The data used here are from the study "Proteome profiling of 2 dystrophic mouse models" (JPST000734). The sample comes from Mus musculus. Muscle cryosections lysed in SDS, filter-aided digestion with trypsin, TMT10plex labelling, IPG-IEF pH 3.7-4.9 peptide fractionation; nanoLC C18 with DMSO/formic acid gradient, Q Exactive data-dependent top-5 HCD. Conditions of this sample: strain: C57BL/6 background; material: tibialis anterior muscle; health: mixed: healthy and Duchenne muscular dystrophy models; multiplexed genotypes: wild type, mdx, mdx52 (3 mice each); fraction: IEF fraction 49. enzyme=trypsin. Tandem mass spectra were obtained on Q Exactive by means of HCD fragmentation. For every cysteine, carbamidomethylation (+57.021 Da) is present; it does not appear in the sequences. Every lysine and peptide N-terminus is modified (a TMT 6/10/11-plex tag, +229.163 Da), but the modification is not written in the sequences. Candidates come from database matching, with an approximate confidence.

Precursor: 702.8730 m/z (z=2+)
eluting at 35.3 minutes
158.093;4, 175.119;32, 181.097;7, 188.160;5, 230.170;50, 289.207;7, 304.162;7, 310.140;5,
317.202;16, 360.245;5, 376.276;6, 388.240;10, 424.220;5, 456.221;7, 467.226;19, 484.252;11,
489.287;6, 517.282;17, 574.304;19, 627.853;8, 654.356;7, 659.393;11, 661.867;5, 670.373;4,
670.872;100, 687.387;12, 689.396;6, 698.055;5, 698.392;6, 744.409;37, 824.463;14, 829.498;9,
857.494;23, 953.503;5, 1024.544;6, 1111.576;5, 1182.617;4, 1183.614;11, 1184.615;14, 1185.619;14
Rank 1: SAEGIGLPM(ox)ER - 99%
Calculated monoisotopic mass: 1403.7282 Da; Precursor mass error: +2.3 ppm; Share of listed intensity explained: 75%; Protein: Supervillin (Svil, Q8K4L3)
Fragment ions: y1+ at 175.119; y2+ at 304.162; b1+ at 317.202; b2+ at 388.240; b3+ at 517.282; b4+ at 574.304; b5+ at 687.387; b6+ at 744.409; b7+ at 857.494; y1-NH3+ at 158.093; y4-CH4SO+ at 484.252; y6-CH4SO+ at 654.356; y8-CH4SO+ at 824.463; y9-CH4SO+ at 953.503; y10-CH4SO+ at 1024.544; a1+ at 289.207; a2+ at 360.245; a3+ at 489.287; a5+ at 659.393; a7+ at 829.498; p-CH4SO++ at 670.872; cleaved tag at 230.170